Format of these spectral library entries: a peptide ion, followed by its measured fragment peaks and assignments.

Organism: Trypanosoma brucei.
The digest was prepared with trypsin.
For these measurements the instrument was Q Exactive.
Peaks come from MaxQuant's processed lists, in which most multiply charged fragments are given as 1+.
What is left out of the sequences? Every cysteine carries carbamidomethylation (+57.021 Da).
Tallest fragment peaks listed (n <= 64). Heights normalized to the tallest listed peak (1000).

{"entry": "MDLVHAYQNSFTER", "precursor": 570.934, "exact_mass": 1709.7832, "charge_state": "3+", "ions": [[101.0715, 134, "imm(Q)"], [102.0555, 65, "imm(E)"], [103.0395, 160], [104.0534, 369, "imm(M)"], [110.0718, 379, "imm(H)"], [120.0812, 1000, "imm(F)"], [129.1026, 208], [130.0867, 62], [131.0816, 66], [136.0759, 348, "imm(Y)"], [141.1023, 80], [147.1128, 163], [158.0927, 67, "y1-NH3"], [159.0765, 70], [159.0917, 151], [169.1336, 91], [175.1191, 332, "y1"], [187.1079, 73], [197.1284, 92], [201.1233, 175, "internal-DL-CO"], [202.0825, 61, "internal-NS"], [207.1131, 71], [209.1028, 116, "internal-HA"], [219.0800, 73, "a2"], [229.1184, 85, "internal-DL"], [233.1654, 332], [237.1344, 69, "internal-VH"], [247.0744, 102, "b2"], [249.1604, 93], [251.1024, 71], [251.1500, 74], [261.1598, 71], [350.2187, 86, "internal-LVH"], [405.2101, 170, "y3"], [423.6998, 79], [465.2444, 71, "internal-DLVH"], [467.2254, 81], [472.2776, 185], [544.3218, 98], [552.2785, 227, "y4"], [597.2798, 87], [614.3603, 107], [626.7880, 152, "y10(2+)"], [634.3334, 70], [639.3079, 214, "y5"], [667.3204, 103, "b6"], [698.3276, 177], [747.4258, 137], [753.3548, 238, "y6"], [768.3176, 74], [785.3530, 176], [785.4681, 61], [828.4489, 64], [840.3630, 102], [844.4002, 61], [864.3990, 91], [881.4124, 62, "y7"], [882.4160, 855], [884.5298, 91], [1027.4470, 82, "y8-NH3"], [1044.4689, 129, "y8"], [1098.4786, 88, "y9-NH3"], [1115.5139, 138, "y9"], [1235.5439, 127, "y10-NH3"]]}
P(correct): 99%

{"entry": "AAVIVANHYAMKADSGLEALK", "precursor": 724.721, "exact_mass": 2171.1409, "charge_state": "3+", "ions": [[101.0715, 160], [102.0555, 115, "imm(E)"], [104.0531, 96, "imm(M)"], [110.0720, 193, "imm(H)"], [115.0871, 165, "a2"], [120.0810, 98], [129.0660, 61], [129.1025, 1000, "y1-H2O"], [130.0652, 71], [130.0861, 136, "y1-NH3"], [136.0759, 417, "imm(Y)"], [143.0817, 271, "b2"], [147.1129, 233, "y1"], [159.0914, 161], [171.1130, 65, "internal-AV"], [175.1188, 89], [185.1661, 187, "internal-VI-CO"], [186.1235, 41], [197.1287, 290], [199.0712, 40], [199.1805, 117], [201.1228, 39], [212.1030, 44], [213.0874, 66], [213.1592, 146, "internal-VI"], [214.1187, 56], [215.1391, 121], [216.0990, 151], [242.1499, 683, "b3"], [243.1089, 72], [252.1093, 41, "internal-NH"], [258.1443, 49, "internal-SGL"], [301.1871, 91], [323.1441, 43, "internal-ANH"], [327.2378, 45, "a4"], [331.2328, 94, "y3"], [343.1978, 133], [345.1387, 50], [351.1300, 128], [355.2335, 151, "b4"], [486.2101, 50, "internal-ANHY"], [560.2780, 90], [585.2650, 46], [654.3372, 46], [659.3502, 57], [698.8583, 42, "y13(2+)"], [717.4127, 196, "y7"], [767.3829, 118, "y14(2+)"], [798.4354, 39], [824.9135, 39], [832.4333, 177, "y8"], [900.4501, 50, "y17-H2O(2+)"], [903.4701, 206, "y9"], [904.4544, 44], [910.4623, 226], [962.4744, 99], [967.0168, 39], [1162.6077, 67, "y11"], [1233.6379, 200, "y12"], [1446.6963, 278], [1718.8088, 559], [1817.9266, 774, "y17"], [1930.9960, 213, "y18"], [1931.0400, 461]]}
P(correct): 99%

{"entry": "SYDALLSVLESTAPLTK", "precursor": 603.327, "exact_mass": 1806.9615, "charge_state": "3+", "ions": [[101.0716, 136], [102.0555, 303, "imm(E)"], [120.0812, 811], [129.1026, 568, "y1-H2O"], [130.0865, 271, "y1-NH3"], [133.0861, 265], [136.0761, 514, "imm(Y)"], [143.1180, 335], [147.1133, 436, "y1"], [171.0769, 94], [171.1129, 308], [175.1195, 804], [183.1135, 95], [183.1506, 110], [185.1284, 122], [185.1651, 329], [189.0871, 135], [201.1232, 388], [213.1597, 94], [215.1391, 286], [223.1082, 870, "a2"], [229.1179, 338], [243.1339, 161], [248.1605, 168, "y2"], [251.1031, 104, "b2"], [284.1605, 107], [304.1623, 476], [358.1619, 215], [366.1299, 262, "b3"], [437.1639, 94, "b4"], [458.2980, 862, "y4"], [460.2917, 114], [484.2356, 101], [490.2430, 99], [526.2235, 173], [544.2361, 482], [574.2734, 185], [593.2503, 383], [607.3674, 96], [619.2883, 454], [622.2822, 552], [630.3765, 104, "y6"], [638.2722, 190], [640.2947, 105], [657.3181, 638], [664.4046, 126], [706.3316, 371], [717.4169, 429, "y7"], [718.3344, 459], [732.3719, 121], [744.3849, 119], [756.3910, 400], [792.3880, 599], [805.3804, 363], [819.4236, 193], [846.4604, 372, "y8"], [847.4490, 120], [849.3906, 250], [872.4403, 156], [904.4427, 93], [920.4456, 1000], [959.5369, 243, "y9"], [1033.5278, 543], [1093.4562, 168]]}
P(correct): 99%

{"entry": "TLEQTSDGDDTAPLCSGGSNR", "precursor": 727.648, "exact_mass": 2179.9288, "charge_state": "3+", "ions": [[101.0713, 34, "imm(Q)"], [102.0558, 12, "imm(E)"], [110.0718, 33], [120.0811, 15], [129.1025, 91], [130.0863, 23], [133.0432, 34, "imm(C(cam))"], [136.0763, 41], [147.1126, 51], [158.0926, 10, "y1-NH3"], [173.0559, 20, "internal-DG"], [175.1191, 59, "y1"], [183.1493, 119, "internal-PL-CO"], [187.1443, 134, "a2"], [199.0714, 22], [209.1034, 35], [211.1441, 75, "internal-PL"], [215.1392, 83, "b2"], [239.1514, 12], [240.0983, 34, "internal-EQ-H2O"], [240.1346, 13], [244.1294, 26], [258.1079, 32, "internal-EQ"], [272.1251, 15], [288.0833, 13, "internal-DGD"], [288.2028, 30], [344.1828, 27, "b3"], [369.1534, 29, "y7(2+)"], [371.1753, 42, "internal-PLC"], [373.1716, 31], [403.1087, 13, "internal-DGDD"], [433.2170, 23, "y4"], [472.2370, 12, "b4"], [490.2367, 81, "y5"], [560.2789, 33], [573.2873, 17, "b5"], [577.2695, 154, "y6"], [666.3116, 41], [674.2283, 15], [737.2986, 328, "y7"], [781.3325, 28], [841.3830, 10], [842.5183, 14], [850.3810, 133, "y8"], [909.3983, 55], [947.4363, 1000, "y9"], [949.4280, 34], [1018.4659, 25], [1018.4741, 19, "y10"], [1024.4113, 13], [1035.5350, 29], [1081.4399, 92], [1182.4928, 39], [1198.5856, 37], [1199.6239, 12], [1201.5962, 44]]}
P(correct): 99%

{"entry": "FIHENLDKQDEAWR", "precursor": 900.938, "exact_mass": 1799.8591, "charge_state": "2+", "ions": [[110.0718, 153, "imm(H)"], [120.0810, 64, "imm(F)"], [126.0552, 115], [129.1026, 66], [136.0758, 55], [138.0553, 525], [144.0658, 24], [147.1126, 16], [168.0656, 233], [175.1189, 115, "y1"], [186.0763, 90], [199.1808, 49], [204.0869, 229], [227.1759, 28], [233.1647, 28, "a2"], [240.1348, 25], [267.1093, 76, "internal-HE"], [295.0981, 11], [311.1722, 11], [366.1400, 85], [380.2093, 24, "b3-H2O"], [391.9919, 12], [398.2192, 146, "b3"], [432.2361, 20, "y3"], [456.2153, 12], [526.2549, 31], [527.2601, 77, "b4"], [561.2755, 111, "y4"], [609.2585, 10], [633.6343, 11], [641.3098, 11, "b5"], [663.8969, 13], [676.3070, 20, "y5"], [704.6292, 13], [737.4005, 13], [743.0611, 13], [743.3901, 11], [754.3883, 29, "b6"], [804.3594, 20, "y6"], [827.3946, 31, "y13(2+)"], [865.4172, 65], [869.4305, 18, "b7"], [883.4118, 14], [883.9214, 16], [892.4340, 53, "precursor-NH3(2+)"], [892.9170, 24], [932.4503, 103, "y7"], [984.4147, 15], [1047.4978, 84, "y8"], [1076.6691, 14], [1160.5626, 45, "y9"], [1274.6082, 165, "y10"], [1403.6494, 101, "y11"], [1522.6931, 96, "y12-H2O"], [1540.6783, 22], [1540.7106, 660, "y12"], [1800.8696, 1000, "precursor"]]}
P(correct): 99%